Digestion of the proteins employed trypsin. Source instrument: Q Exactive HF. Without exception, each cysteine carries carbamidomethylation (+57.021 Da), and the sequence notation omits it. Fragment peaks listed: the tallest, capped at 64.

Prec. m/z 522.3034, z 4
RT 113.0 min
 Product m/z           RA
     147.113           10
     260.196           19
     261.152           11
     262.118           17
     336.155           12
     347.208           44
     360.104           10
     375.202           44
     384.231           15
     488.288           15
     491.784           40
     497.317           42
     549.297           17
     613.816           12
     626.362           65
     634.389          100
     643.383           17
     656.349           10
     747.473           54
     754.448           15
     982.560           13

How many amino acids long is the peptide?
Peptide length = 18 residues.

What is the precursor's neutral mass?
2085.184 Da, calculated as (m/z − 1.00728) × 4.

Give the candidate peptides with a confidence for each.
RNLIEKIDDEIIGGFIIK (very high)

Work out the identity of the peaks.
147.113: y1 | 260.196: y2 | 262.118: GGF internal | 360.104: DDE internal | 375.202: IGGF internal | 384.231: b3 | 491.784: b8 2+ | 497.317: b4 | 549.297: b9 2+ | 613.816: b10 2+ | 626.362: b5 | 634.389: y6 | 747.473: y7 | 754.448: b6 | 982.560: b8

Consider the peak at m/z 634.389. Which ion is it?
Peak at m/z 634.389, assigned y6: the last 6 residues (GGFIIK), charge 1+.

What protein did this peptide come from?
ATP synthase subunit delta (atpH, P95786), residues 139 to 156.

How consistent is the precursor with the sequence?
Taking 522.3031 as the calculated m/z, the error equals +0.5 ppm.

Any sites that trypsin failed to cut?
Total missed: 2 (after R1 and K6).